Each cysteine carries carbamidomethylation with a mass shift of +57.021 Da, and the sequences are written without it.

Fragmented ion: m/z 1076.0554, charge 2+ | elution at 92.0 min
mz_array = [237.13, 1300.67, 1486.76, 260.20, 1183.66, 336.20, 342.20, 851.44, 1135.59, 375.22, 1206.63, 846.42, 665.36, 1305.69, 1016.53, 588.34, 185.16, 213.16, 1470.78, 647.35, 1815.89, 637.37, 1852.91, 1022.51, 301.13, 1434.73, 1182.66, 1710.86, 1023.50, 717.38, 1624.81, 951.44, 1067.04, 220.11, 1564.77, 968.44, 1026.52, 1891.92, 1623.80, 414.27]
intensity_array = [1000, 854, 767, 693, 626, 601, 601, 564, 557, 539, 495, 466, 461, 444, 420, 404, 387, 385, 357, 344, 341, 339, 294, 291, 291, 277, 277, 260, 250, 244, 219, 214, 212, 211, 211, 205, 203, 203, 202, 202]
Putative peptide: VIEVSHWGNIAVEENVDLK
Assignment confidence: 99%
Modified residues: none
Elemental formula: C96H151N25O31
Precursor error: -2.1 ppm
Share of listed intensity explained: 67%
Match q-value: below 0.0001
Protein's organism: Homo sapiens
Observed mass: 2150.096 Da
Residues whose order the peaks leave open: G8-N9, N15-V16, L18-K19
Fragment annotation:
  185.16 a2
  213.16 b2
  260.20 y2
  342.20 b3
  375.22 y3
  588.34 y5
  637.37 a6
  647.35 b6-H2O
  665.36 b6
  717.38 y6
  846.42 y7
  851.44 b7
  1016.53 y9
  1022.51 b9
  1026.52 y18^2
  1135.59 b10
  1206.63 b11
  1300.67 y12
  1305.69 b12
  1434.73 b13
  1486.76 y13
  1623.80 y14
  1624.81 y14 iso1
  1710.86 y15
  1891.92 b17

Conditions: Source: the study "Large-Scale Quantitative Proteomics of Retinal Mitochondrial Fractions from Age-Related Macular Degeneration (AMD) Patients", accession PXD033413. This sample is of Homo sapiens origin. The sample: material: retinal pigment epithelium, organelle-enriched fraction; clinical group: early AMD (Minnesota Grading System stage 2). The protease used was trypsin. Spectrometer: Orbitrap Fusion Lumos.